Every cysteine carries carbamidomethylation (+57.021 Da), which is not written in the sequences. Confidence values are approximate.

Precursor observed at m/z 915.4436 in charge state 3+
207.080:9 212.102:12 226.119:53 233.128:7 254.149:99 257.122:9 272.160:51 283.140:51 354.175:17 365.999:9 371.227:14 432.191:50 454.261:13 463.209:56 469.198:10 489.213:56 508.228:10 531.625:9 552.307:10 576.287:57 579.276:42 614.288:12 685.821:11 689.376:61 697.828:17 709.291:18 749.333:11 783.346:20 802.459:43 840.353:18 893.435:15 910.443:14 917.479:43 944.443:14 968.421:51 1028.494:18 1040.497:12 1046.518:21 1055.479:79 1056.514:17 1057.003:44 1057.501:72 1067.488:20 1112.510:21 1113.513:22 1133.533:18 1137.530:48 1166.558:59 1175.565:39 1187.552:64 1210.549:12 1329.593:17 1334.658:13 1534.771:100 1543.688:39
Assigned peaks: y3+ (463.209) | y4+ (576.287) | y5+ (689.376) | y6+ (802.459) | y7+ (917.479) | y8+ (1046.518) | y9+ (1175.565) | y12+ (1534.771) | y17++ (1057.003) | y19++ (1187.552) | b3+ (272.160) | b4+ (371.227) | b11+ (1210.549) | b18++ (1028.494) | y9-H2O++ (579.276) | b3-H2O+ (254.149) | b5-H2O+ (454.261) | b6-H2O+ (614.288) | internal-PICH (508.228) | y17++ M+1 (1057.501)
Peptide call: ASLVTCPICHAPYVEEDLLIQCR
Probability: 0.99
Other candidates: none close
Modified residues: only the fixed ones | Formula: C118H190N32O37S3 | Theoretical neutral mass: 2743.3132 Da | Intensity explained: 50% | Bonds covered: 11 of 22 | Stretches of unproven order: A1-L3, T5-C6, P7-A11, P12-V14, Q21-R23

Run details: Sample origin: Homo sapiens. Sample conditions: strain: K562; treatment: none (nuclear proteome); extract: nuclear extract, FASP digest; method: label-free, SAX fractionation; fraction: SAX pH 5. The data were collected using HCD fragmentation.